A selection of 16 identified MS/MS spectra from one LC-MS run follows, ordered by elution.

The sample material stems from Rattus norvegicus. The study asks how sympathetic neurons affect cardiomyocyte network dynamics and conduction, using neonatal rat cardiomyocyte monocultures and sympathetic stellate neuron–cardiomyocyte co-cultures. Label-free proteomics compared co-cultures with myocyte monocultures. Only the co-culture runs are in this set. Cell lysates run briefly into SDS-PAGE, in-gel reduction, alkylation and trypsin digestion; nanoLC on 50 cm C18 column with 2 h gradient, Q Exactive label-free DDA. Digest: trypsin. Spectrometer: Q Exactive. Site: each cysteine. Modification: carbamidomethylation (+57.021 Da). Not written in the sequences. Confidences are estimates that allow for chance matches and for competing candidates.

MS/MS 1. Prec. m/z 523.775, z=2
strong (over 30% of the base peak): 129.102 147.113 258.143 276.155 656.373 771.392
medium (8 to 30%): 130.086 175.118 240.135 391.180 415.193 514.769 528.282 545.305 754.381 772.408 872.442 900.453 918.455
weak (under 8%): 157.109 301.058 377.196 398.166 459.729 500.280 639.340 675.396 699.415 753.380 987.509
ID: REEIKDEK (almost certain, 99%)
Molecular formula: C43H75N13O17
Assigned peaks:
* 129.102 = y1-H2O+
* 130.086 = y1-NH3+
* 147.113 = y1+
* 258.143 = y2-H2O+
* 276.155 = y2+
* 377.196 = b6-H2O++
* 391.180 = y3+
* 398.166 = b3-NH3+
* 415.193 = b3+
* 500.280 = a4+
* 514.769 = prec-H2O++
* 528.282 = b4+
* 639.340 = b5-NH3+
* 656.373 = b5+
* 753.380 = b6-H2O+
* 754.381 = b6-NH3+
* 771.392 = b6+
* 872.442 = y7-H2O+
* 900.453 = b7+

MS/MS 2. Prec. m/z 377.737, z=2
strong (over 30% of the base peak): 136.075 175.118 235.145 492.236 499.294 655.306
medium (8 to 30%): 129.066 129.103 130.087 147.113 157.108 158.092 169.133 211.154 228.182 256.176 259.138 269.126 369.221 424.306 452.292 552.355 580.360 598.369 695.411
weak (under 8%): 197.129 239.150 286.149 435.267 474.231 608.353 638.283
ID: RVGLGPR (highly likely, 90%)
Molecular formula: C32H59N13O8
Assigned peaks:
* 157.108 = y1-H2O+
* 158.092 = y1-NH3+
* 175.118 = y1+
* 228.182 = a2+
* 239.150 = b2-NH3+
* 256.176 = b2+
* 369.221 = prec-NH3++
* 499.294 = y5+
* 580.360 = b6+
* 598.369 = y6+

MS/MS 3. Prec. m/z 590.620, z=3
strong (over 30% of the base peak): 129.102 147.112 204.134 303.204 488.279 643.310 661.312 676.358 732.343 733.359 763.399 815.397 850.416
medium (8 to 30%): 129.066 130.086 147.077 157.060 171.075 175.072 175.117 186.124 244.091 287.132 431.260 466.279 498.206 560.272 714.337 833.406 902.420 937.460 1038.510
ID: KEGTGSTATSSSSTGGAVGK (almost certain, 99%)
Molecular formula: C69H120N22O32
Assigned peaks:
* 129.066 = GA internal
* 129.102 = y1-H2O+
* 130.086 = y1-NH3+
* 147.077 = SS-CO internal
* 147.112 = y1+
* 157.060 = SS-H2O internal
* 175.072 = SS internal
* 186.124 = y2-H2O+
* 204.134 = y2+
* 287.132 = TGGA internal
* 303.204 = y3+
* 431.260 = y5+
* 488.279 = y6+
* 560.272 = b6+
* 643.310 = b7-H2O+
* 661.312 = b7+
* 676.358 = y8+
* 714.337 = b8-H2O+
* 732.343 = b8+
* 763.399 = y9+
* 815.397 = b9-H2O+
* 833.406 = b9+
* 850.416 = y10+
* 902.420 = b10-H2O+
* 937.460 = y11+
* 1038.510 = y12+

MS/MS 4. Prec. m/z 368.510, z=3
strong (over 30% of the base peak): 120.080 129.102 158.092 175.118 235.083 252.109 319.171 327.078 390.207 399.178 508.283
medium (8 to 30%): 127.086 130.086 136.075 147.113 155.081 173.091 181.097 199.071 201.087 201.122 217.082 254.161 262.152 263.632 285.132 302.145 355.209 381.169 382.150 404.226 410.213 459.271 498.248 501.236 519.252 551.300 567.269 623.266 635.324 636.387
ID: NHFVSEAGSR (almost certain, 99%)
Molecular formula: C46H70N16O16
Assigned peaks:
* 120.080 = immonium F
* 158.092 = y1-NH3+
* 173.091 = EA-CO internal
* 175.118 = y1+
* 199.071 = SE-H2O internal
* 201.087 = EA internal
* 217.082 = SE internal
* 235.083 = b2-NH3+
* 252.109 = b2+
* 262.152 = y2+
* 285.132 = HF internal
* 302.145 = y3-NH3+
* 319.171 = y3+
* 381.169 = b3-H2O+
* 382.150 = b3-NH3+
* 390.207 = y4+
* 399.178 = b3+
* 498.248 = b4+
* 501.236 = y5-H2O+
* 519.252 = y5+
* 567.269 = b5-H2O+

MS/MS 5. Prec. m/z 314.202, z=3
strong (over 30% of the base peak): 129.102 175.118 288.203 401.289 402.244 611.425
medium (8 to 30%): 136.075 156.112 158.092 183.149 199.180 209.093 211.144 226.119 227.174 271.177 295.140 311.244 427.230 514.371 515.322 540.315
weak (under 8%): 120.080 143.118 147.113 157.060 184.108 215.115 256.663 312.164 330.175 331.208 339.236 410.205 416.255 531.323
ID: SNKPIILR (almost certain, 99%)
Molecular formula: C42H77N13O11
Assigned peaks:
* 158.092 = y1-NH3+
* 175.118 = y1+
* 183.149 = PI-CO internal
* 199.180 = II-CO internal
* 211.144 = PI internal
* 227.174 = II internal
* 271.177 = y2-NH3+
* 288.203 = y2+
* 312.164 = b3-H2O+
* 330.175 = b3+
* 339.236 = KPI internal
* 401.289 = y3+
* 410.205 = b4-NH3+
* 427.230 = b4+
* 514.371 = y4+
* 540.315 = b5+
* 611.425 = y5+

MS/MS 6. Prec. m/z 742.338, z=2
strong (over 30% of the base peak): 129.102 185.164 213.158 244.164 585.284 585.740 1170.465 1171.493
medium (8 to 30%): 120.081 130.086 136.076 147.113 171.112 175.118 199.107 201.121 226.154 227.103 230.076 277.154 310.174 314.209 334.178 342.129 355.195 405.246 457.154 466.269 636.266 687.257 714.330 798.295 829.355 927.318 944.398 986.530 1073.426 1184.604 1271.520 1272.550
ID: LVTPEDDEPDEPK (almost certain, 99%)
Molecular formula: C63H98N14O27
Assigned peaks:
* 129.102 = y1-H2O+
* 130.086 = y1-NH3+
* 147.113 = y1+
* 171.112 = TP-CO internal
* 185.164 = a2+
* 199.107 = TP internal
* 201.121 = VT internal
* 213.158 = b2+
* 226.154 = y2-H2O+
* 227.103 = PE internal
* 244.164 = y2+
* 314.209 = b3+
* 342.129 = PED internal
* 355.195 = y3-H2O+
* 457.154 = PEDD internal
* 585.284 = y5+
* 585.740 = y10++
* 636.266 = y11++
* 714.330 = y6+
* 829.355 = y7+
* 944.398 = y8+
* 1073.426 = y9+
* 1170.465 = y10+
* 1271.520 = y11+

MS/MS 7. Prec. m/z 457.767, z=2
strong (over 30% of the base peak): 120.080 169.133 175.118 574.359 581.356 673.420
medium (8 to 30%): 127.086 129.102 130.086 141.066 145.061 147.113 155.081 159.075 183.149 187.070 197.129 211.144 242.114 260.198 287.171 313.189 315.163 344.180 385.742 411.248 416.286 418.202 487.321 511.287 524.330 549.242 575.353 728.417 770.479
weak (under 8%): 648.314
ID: SGPVSAGVIK (almost certain, 99%)
Molecular formula: C40H71N11O13
Assigned peaks:
* 129.102 = y1-H2O+
* 130.086 = y1-NH3+
* 145.061 = b2+
* 147.113 = y1+
* 242.114 = b3+
* 260.198 = y2+
* 315.163 = VSAG internal
* 385.742 = y8++
* 416.286 = y4+
* 487.321 = y5+
* 511.287 = PVSAGV internal
* 574.359 = y6+
* 673.420 = y7+
* 770.479 = y8+
Probably co-isolated: GEFGIVHR (2+, m/z 457.74): y1+ 175.118, b2+ 187.070, y3+ 411.248, y4+ 524.330, y5+ 581.356, y6+ 728.417

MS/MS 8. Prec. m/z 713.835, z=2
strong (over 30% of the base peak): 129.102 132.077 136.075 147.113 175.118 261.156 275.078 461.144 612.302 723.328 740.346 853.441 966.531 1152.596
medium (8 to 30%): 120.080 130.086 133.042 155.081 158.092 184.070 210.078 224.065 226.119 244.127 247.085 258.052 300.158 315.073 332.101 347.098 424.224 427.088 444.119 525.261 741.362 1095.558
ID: NCGELLQSTYNK (almost certain, 99%)
Molecular formula: C59H95N17O22S
Assigned peaks:
* 129.102 = y1-H2O+
* 130.086 = y1-NH3+
* 133.042 = immonium C(cam)
* 136.075 = immonium Y
* 147.113 = y1+
* 244.127 = y2-NH3+
* 247.085 = a2+
* 258.052 = b2-NH3+
* 261.156 = y2+
* 275.078 = b2+
* 300.158 = GEL internal
* 315.073 = b3-NH3+
* 332.101 = b3+
* 424.224 = y3+
* 444.119 = b4-NH3+
* 461.144 = b4+
* 525.261 = y4+
* 612.302 = y5+
* 723.328 = y6-NH3+
* 740.346 = y6+
* 853.441 = y7+
* 966.531 = y8+
* 1095.558 = y9+
* 1152.596 = y10+

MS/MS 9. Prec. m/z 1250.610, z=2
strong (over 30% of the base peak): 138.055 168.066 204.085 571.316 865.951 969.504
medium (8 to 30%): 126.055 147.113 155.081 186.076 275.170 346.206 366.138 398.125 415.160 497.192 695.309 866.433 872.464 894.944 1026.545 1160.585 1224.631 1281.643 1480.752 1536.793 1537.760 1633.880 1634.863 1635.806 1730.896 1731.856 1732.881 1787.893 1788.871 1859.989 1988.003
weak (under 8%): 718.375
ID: GNDGAVGAAGPPGPTGPTGPPGFPGAAGAK (highly likely, 90%)
Molecular formula: C109H166N32O36
Assigned peaks:
* 147.113 = y1+
* 155.081 = GP internal
* 275.170 = y3+
* 346.206 = y4+
* 398.125 = b5-NH3+
* 415.160 = b5+
* 497.192 = b6-NH3+
* 571.316 = y7+
* 695.309 = b9-H2O+
* 718.375 = y8+
* 865.951 = y20++
* 872.464 = y10+
* 969.504 = y11+
* 1026.545 = y12+
* 1224.631 = y14+
* 1281.643 = y15+
* 1536.793 = y18+
* 1730.896 = y20+
* 1787.893 = y21+

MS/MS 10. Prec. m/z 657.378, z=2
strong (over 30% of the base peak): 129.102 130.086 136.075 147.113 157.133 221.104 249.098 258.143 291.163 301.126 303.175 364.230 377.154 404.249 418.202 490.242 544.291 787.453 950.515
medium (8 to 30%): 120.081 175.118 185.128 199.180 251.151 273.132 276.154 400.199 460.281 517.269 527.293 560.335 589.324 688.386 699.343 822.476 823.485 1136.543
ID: ILHYVVEALEK (almost certain, 99%)
Molecular formula: C62H100N14O17
Assigned peaks:
* 129.102 = y1-H2O+
* 130.086 = y1-NH3+
* 136.075 = immonium Y
* 147.113 = y1+
* 157.133 = AL-CO internal
* 185.128 = AL internal
* 199.180 = a2+
* 251.151 = LH internal
* 258.143 = y2-H2O+
* 273.132 = HY-CO internal
* 276.154 = y2+
* 301.126 = HY internal
* 364.230 = b3+
* 400.199 = HYV internal
* 460.281 = y4+
* 527.293 = b4+
* 544.291 = y9++
* 589.324 = y5+
* 688.386 = y6+
* 787.453 = y7+
* 950.515 = y8+

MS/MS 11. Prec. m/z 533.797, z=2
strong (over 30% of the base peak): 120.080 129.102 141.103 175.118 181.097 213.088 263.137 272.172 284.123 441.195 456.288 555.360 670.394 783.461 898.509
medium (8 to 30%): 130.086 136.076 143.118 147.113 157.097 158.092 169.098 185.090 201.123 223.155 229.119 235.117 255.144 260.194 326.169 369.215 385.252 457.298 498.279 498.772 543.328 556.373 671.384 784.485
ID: APDLDVALPR (almost certain, 99%)
Molecular formula: C47H79N13O15
Assigned peaks:
* 141.103 = a2+
* 158.092 = y1-NH3+
* 169.098 = b2+
* 175.118 = y1+
* 185.090 = PD-CO internal
* 201.123 = DL-CO internal
* 213.088 = PD internal
* 229.119 = DL internal
* 255.144 = y2-NH3+
* 272.172 = y2+
* 284.123 = b3+
* 326.169 = PDL internal
* 385.252 = y3+
* 441.195 = PDLD internal
* 456.288 = y4+
* 498.279 = y9++
* 555.360 = y5+
* 670.394 = y6+
* 783.461 = y7+
* 898.509 = y8+

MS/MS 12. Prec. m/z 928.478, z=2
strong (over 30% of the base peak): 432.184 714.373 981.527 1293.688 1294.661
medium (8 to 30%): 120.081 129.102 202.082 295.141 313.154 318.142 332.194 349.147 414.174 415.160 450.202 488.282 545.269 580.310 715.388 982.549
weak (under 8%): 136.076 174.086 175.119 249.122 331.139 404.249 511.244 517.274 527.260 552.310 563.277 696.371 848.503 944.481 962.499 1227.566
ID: NSFTIPSQPGIPEGVGAGK (highly likely, 90%)
Molecular formula: C82H130N22O27
Assigned peaks:
* 120.081 = immonium F
* 129.102 = y1-H2O+
* 174.086 = a2+
* 202.082 = b2+
* 249.122 = FT internal
* 331.139 = b3-H2O+
* 332.194 = y4+
* 349.147 = b3+
* 432.184 = b4-H2O+
* 450.202 = b4+
* 488.282 = y6+
* 545.269 = b5-H2O+
* 563.277 = b5+
* 580.310 = PSQPGI internal
* 696.371 = y8-H2O+
* 714.373 = y8+
* 981.527 = y11+
* 1293.688 = y14+

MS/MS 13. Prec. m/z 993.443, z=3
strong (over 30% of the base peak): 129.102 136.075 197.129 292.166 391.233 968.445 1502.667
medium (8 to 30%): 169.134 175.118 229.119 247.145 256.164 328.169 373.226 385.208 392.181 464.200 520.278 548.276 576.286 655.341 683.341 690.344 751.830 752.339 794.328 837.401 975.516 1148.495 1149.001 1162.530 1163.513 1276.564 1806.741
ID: YKVEYPVMYSTDPENGHMFNCIQR (almost certain, 99%)
Molecular formula: C131H192N34O40S3
Assigned peaks:
* 136.075 = immonium Y
* 169.134 = PV-CO internal
* 175.118 = y1+
* 197.129 = PV internal
* 229.119 = VE internal
* 292.166 = b2+
* 328.169 = PVM internal
* 373.226 = b3-H2O+
* 391.233 = b3+
* 392.181 = VEY internal
* 520.278 = b4+
* 576.286 = y4+
* 655.341 = a5+
* 683.341 = b5+
* 690.344 = y5+
* 751.830 = y12++
* 837.401 = y6+
* 968.445 = y7+
* 1148.495 = y19++
* 1149.001 = y19++ 13C
* 1162.530 = y9+
* 1276.564 = y10+
* 1502.667 = y12+

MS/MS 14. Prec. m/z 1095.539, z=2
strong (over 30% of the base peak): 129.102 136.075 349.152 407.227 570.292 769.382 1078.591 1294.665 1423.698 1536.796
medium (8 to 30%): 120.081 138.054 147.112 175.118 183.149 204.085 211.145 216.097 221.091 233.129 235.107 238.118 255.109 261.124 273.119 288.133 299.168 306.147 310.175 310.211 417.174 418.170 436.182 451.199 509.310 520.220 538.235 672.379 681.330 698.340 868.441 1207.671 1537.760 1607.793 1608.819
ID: YGQSFALESEPIVAQYPYK (almost certain, 99%)
Molecular formula: C103H148N22O31
Assigned peaks:
* 120.081 = immonium F
* 129.102 = y1-H2O+
* 136.075 = immonium Y
* 147.112 = y1+
* 183.149 = PI-CO internal
* 211.145 = PI internal
* 216.097 = QS internal
* 221.091 = b2+
* 233.129 = YP-CO internal
* 235.107 = SF internal
* 255.109 = GQS-H2O internal
* 261.124 = YP internal
* 273.119 = GQS internal
* 288.133 = SFA-H2O internal
* 299.168 = VAQ internal
* 306.147 = SFA internal
* 310.175 = y2+
* 310.211 = PIV internal
* 349.152 = b3+
* 407.227 = y3+
* 418.170 = b4-H2O+
* 436.182 = b4+
* 509.310 = PIVAQ internal
* 570.292 = y4+
* 681.330 = y5-NH3+
* 698.340 = y5+
* 769.382 = y6+
* 868.441 = y7+
* 1078.591 = y9+
* 1294.665 = y11+
* 1423.698 = y12+
* 1536.796 = y13+

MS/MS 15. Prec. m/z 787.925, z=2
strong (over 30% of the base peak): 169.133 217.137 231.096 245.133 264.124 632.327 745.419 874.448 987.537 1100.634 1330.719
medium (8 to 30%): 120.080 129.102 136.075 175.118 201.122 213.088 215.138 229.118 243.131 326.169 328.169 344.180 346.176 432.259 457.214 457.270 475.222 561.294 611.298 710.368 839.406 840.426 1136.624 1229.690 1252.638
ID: LMTEIIELAESGIR (almost certain, 99%)
Molecular formula: C68H119N17O23S
Assigned peaks:
* 175.118 = y1+
* 213.088 = TE-H2O internal
* 215.138 = EI-CO internal
* 217.137 = a2+
* 231.096 = TE internal
* 243.131 = EI internal
* 245.133 = b2+
* 326.169 = TEI-H2O internal
* 328.169 = b3-H2O+
* 344.180 = TEI internal
* 346.176 = b3+
* 432.259 = y4+
* 457.214 = b4-H2O+
* 475.222 = b4+
* 561.294 = y5+
* 632.327 = y6+
* 745.419 = y7+
* 874.448 = y8+
* 987.537 = y9+
* 1100.634 = y10+
* 1229.690 = y11+
* 1330.719 = y12+

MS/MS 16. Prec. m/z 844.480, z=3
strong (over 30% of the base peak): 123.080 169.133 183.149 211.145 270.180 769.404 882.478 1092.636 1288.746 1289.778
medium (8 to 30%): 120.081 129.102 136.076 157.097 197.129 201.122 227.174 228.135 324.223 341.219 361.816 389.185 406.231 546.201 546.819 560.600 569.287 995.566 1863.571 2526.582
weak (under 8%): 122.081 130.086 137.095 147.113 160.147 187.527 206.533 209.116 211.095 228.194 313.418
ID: GVILNISSASGMLPVPLLTVYSATK (highly likely, 90%)
Molecular formula: C115H195N27O34S
Assigned peaks:
* 129.102 = a2+
* 130.086 = y1-NH3+
* 136.076 = immonium Y
* 147.113 = y1+
* 157.097 = b2+
* 169.133 = PV-CO internal
* 183.149 = LP-CO internal
* 197.129 = PV internal
* 201.122 = IS internal
* 211.145 = LP internal
* 227.174 = IL internal
* 228.135 = LN internal
* 270.180 = b3+
* 341.219 = ILN internal
* 389.185 = SGML internal
* 406.231 = y4+
* 546.819 = y10++
* 569.287 = y5+
* 769.404 = y7+
* 882.478 = y8+
* 995.566 = y9+
* 1092.636 = y10+
* 1288.746 = y12+